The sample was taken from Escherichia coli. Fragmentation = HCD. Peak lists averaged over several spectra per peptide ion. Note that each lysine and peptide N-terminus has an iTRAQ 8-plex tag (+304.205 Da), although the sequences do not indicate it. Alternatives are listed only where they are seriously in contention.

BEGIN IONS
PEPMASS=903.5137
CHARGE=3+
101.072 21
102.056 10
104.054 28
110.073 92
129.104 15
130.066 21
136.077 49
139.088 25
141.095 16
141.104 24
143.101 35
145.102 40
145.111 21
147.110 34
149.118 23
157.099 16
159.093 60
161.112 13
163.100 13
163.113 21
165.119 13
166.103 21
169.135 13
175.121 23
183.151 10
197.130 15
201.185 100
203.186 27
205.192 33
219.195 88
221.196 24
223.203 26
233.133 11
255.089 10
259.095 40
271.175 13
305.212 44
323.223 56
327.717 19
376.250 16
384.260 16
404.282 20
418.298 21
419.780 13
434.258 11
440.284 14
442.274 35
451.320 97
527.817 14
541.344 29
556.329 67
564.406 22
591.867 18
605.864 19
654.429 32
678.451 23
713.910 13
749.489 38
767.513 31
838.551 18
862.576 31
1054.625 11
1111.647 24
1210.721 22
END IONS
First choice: HVLIATDGVFSMDGVIANLK, very strong, 99%
Theoretical neutral mass: 2707.5192 Da
Matched intensity: 41%
Bond coverage: 13 of 19
Taxon: Escherichia coli
Assignments:
y1 451.320
y2 564.406
y3 678.451
y4 749.489
y5 862.576
b1 442.274
b2 541.344
b2++ 271.175
b3 654.429
b3++ 327.717
b4 767.513
b4++ 384.260
b5 838.551
b5++ 419.780
b7 1054.625
b7++ 527.817
b8 1111.647
b8++ 556.329
b9 1210.721
b9++ 605.864
b11-H2O++ 713.910
immonium M 104.054
immonium H 110.073
tag ion 305.212